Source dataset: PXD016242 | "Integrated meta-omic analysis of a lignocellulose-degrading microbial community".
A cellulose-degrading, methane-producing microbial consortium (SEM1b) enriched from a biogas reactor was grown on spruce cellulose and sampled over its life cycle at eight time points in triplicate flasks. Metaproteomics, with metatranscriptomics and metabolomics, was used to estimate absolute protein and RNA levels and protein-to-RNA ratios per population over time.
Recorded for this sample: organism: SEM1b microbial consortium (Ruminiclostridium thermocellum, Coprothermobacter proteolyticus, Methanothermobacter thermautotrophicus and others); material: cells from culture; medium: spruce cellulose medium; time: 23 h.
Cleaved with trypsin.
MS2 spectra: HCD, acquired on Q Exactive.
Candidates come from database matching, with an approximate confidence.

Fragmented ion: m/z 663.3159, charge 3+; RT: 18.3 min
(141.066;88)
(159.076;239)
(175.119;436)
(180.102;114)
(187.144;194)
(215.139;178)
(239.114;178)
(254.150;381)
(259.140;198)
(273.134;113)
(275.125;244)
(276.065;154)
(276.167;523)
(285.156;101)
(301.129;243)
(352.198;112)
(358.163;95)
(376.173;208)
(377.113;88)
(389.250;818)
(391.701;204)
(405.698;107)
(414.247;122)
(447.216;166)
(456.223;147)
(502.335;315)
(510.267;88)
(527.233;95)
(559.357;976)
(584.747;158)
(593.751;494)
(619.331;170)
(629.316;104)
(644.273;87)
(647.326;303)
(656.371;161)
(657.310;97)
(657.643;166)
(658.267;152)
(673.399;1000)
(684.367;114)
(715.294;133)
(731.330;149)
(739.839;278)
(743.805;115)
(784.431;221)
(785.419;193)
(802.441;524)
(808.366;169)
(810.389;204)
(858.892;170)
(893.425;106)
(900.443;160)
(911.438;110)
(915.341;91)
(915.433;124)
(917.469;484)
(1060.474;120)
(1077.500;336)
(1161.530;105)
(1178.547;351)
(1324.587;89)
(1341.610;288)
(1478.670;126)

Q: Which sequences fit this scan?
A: GTLTHHYTC(cam)DENGLITR (99%)

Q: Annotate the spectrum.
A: y1+ 175.12, y2+ 276.17, y3+ 389.25, y4+ 502.34, y5+ 559.36, y6+ 673.40, y7+ 802.44, y8+ 917.47, y9+ 1077.50, y10+ 1178.55, y11+ 1341.61, y12+ 1478.67, y12++ 739.84, y13++ 808.37, y14++ 858.89, y15++ 915.43, b2+ 159.08, b5+ 510.27, b6+ 647.33, b7+ 810.39, b7++ 405.70, b8+ 911.44, b8++ 456.22, b10++ 593.75, b11++ 658.27, b12++ 715.29, b13++ 743.81, y2-NH3+ 259.14, y6-NH3+ 656.37, y7-H2O+ 784.43, y7-NH3+ 785.42, y8-NH3+ 900.44, y9-NH3+ 1060.47, y10-NH3+ 1161.53, y11-NH3+ 1324.59, y12-NH3++ 731.33, b2-H2O+ 141.07, b3-H2O+ 254.15, b6-H2O+ 629.32, b8-H2O+ 893.43, b8-H2O++ 447.22, b9-H2O++ 527.23, b10-H2O++ 584.75, a6+ 619.33, precursor-H2O+++ 657.31, precursor-NH3+++ 657.64, internal-TL-CO 187.14, internal-TL 215.14, internal-TH 239.11, internal-HY-CO 273.13, internal-HH 275.13, internal-C(cam)D 276.07, internal-NGL 285.16, internal-HY 301.13, internal-LTH 352.20, internal-THH-H2O 358.16, internal-THH 376.17, internal-TC(cam)D 377.11

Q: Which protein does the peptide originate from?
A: Ni/Fe hydrogenase subunit alpha (DNK57_05510, A0A842YQQ1, Methanothermobacter thermautotrophicus), residues 376 to 392.

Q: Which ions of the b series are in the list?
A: b2, b5, b6, b7, b8, b10, b11, b12 and b13.

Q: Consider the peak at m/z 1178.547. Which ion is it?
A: The m/z 1178.547 peak is y10+, meaning the last 10 residues (TCDENGLITR), charge 1+.